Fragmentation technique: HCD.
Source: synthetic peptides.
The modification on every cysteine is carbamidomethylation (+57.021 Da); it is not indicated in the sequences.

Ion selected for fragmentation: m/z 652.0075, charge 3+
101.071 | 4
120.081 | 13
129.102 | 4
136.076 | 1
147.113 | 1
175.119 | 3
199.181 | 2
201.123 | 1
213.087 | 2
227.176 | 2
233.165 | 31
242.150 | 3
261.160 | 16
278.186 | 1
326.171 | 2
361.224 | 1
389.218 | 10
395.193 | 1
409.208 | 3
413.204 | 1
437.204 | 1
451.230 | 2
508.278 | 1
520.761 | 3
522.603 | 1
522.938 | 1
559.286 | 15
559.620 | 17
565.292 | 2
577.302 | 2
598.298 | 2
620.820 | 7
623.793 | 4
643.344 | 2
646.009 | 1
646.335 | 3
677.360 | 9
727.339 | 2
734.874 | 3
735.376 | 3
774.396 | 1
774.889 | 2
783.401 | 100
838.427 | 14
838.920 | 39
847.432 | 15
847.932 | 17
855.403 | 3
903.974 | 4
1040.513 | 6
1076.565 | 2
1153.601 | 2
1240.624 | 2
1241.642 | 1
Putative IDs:
1. FLQPDISIGKQEFFER (very strong)
Modified residues: none
Calculated mass: 1952.9996 Da
Precursor error: +0.5 ppm
Assignments: 783.401 [y13++]; 838.920 [y14-NH3++]; 233.165 [a2]; 847.932 [y14++ M+1]; 261.160 [b2]; 847.432 [y14++]; 838.427 [y14-H2O++]; 120.081 [Imm-F]; 389.218 [b3]; 677.360 [y11++]; 620.820 [y10++]; 1040.513 [y8]; 101.071 [Imm-Q]; 903.974 [y15++]; 735.376 [y12++ M+1]; 520.761 [y8++]; 646.335 [precursor-NH3+++]; 242.150 [LQ internal]; 175.119 [y1]; 855.403 [y6]; 734.874 [y12++]; 727.339 [y5]; 1153.601 [y9]; 577.302 [y9++]; 598.298 [y4]; 451.230 [y3]; 774.889 [y13-NH3++]; 1240.624 [y10]; 213.087 [PD internal]; 565.292 [y14+++]; 326.171 [PDI internal]; 201.123 [IS internal]; 774.396 [y13-H2O++]; 522.938 [y13+++ M+1]; 361.224 [a3]; 413.204 [PDIS internal]; 646.009 [precursor-H2O+++]; 522.603 [y13+++]